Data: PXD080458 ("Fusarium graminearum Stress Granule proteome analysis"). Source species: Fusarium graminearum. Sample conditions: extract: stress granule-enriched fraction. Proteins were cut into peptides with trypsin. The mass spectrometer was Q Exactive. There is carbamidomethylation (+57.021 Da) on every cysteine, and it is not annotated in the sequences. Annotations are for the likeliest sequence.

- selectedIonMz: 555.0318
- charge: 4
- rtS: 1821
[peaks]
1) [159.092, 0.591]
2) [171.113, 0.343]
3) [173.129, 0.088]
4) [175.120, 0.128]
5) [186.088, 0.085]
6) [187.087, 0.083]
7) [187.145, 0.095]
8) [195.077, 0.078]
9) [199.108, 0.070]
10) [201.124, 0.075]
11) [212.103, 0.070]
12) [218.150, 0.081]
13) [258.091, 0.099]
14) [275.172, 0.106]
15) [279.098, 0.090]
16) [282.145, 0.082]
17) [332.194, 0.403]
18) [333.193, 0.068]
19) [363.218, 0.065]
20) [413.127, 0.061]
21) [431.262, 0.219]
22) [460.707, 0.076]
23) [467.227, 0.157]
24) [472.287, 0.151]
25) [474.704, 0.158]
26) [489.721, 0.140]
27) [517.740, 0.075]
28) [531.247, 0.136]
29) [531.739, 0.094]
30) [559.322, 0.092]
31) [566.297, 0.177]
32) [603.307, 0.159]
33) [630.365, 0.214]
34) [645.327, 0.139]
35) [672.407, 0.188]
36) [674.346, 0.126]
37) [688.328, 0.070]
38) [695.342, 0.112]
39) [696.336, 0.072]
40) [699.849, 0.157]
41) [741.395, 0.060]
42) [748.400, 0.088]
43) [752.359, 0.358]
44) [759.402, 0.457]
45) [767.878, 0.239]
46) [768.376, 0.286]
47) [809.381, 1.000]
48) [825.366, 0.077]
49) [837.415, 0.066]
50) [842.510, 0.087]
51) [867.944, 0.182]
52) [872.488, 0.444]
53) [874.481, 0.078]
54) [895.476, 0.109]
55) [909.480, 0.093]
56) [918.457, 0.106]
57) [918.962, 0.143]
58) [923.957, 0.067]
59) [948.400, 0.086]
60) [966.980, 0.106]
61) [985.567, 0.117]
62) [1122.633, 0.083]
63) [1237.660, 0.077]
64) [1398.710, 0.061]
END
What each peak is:
* 218.150 = y2
* 275.172 = y3
* 332.194 = y4
* 431.262 = y5
* 559.322 = y6
* 630.365 = y7
* 759.402 = y8
* 872.488 = y9
* 985.567 = y10
* 1122.633 = y11
* 1237.660 = y12
* 767.878 = y14++
* 867.944 = y16++
* 918.457 = y17++
* 966.980 = y18++
* 171.113 = b2
* 201.124 = y2-NH3
* 741.395 = y8-H2O
* 566.297 = b6-H2O
* 186.088 = int GGA
* 413.127 = int HCD
* 768.376 = y14++ 13C
* 918.962 = y17++ 13C
Suggested sequence: VANPTTVHCDHLIEAQVGGAK
Confidence: firm
Elemental formula: C94H153N29O31S; Bond coverage: 16 of 20; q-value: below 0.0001; Order taken from the database: V1-A2, T6-V7, H8-C9, A20-K21